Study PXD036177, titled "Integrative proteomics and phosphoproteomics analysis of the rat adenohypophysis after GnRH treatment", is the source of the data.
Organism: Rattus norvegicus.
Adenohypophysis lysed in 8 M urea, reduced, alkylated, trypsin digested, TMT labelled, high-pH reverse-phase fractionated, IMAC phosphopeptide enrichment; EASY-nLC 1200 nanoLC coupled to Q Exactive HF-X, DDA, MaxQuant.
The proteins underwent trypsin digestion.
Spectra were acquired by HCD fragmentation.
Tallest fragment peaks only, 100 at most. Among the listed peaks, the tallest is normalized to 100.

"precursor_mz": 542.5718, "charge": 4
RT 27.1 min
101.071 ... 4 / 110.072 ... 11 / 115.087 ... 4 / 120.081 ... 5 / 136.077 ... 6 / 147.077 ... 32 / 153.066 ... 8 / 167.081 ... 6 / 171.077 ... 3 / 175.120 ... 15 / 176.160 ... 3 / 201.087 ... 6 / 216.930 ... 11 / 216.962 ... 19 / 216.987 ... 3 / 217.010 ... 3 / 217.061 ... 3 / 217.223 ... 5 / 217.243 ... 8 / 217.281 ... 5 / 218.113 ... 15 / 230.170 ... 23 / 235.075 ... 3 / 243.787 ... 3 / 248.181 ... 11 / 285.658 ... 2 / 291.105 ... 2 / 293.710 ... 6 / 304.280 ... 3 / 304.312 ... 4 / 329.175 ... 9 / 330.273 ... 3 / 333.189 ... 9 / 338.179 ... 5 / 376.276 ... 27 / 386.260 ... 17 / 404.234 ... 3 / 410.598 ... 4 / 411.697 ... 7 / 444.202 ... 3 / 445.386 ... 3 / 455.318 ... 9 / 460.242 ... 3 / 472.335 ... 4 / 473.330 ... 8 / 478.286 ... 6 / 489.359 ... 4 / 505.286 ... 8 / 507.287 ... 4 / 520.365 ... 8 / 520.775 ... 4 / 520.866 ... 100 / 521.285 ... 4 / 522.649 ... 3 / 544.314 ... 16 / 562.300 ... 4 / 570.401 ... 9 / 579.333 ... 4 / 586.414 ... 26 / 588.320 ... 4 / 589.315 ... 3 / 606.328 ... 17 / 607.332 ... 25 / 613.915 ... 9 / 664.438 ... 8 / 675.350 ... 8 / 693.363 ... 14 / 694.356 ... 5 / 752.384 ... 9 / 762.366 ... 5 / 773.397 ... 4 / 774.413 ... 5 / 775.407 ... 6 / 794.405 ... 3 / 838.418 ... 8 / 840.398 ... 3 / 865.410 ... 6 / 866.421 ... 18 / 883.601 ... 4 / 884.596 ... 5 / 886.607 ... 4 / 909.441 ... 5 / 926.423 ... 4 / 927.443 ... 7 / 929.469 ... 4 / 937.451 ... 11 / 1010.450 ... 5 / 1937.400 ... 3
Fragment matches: {"230.170": "tag ion", "293.710": "y3++", "376.276": "y1+", "404.234": "b2+", "472.335": "y4++", "489.359": "y2+", "505.286": "b3+", "520.866": "y5++", "570.401": "y6++", "586.414": "y3+", "588.320": "b4-H2O+", "606.328": "b4+", "613.915": "y7++", "664.438": "y8++", "675.350": "b5-H2O+", "693.363": "b5+", "840.398": "b6+"}
First choice: (tmt)-SSTTSM(ox)TSVPK(tmt)PLK(tmt)
Assignment confidence: 99%
Formula: C86[13C]12H170N19[15N]3O29S
Calculated mass: 2166.2538 Da
Precursor mass error: +2.0 ppm
Explained intensity: 36%
From protein: 26S proteasome non-ATPase regulatory subunit 2 (Psmd2, Q4FZT9)
Precursor neutral mass: 2166.258 Da
Order not fixed by the main ion series: S1-S2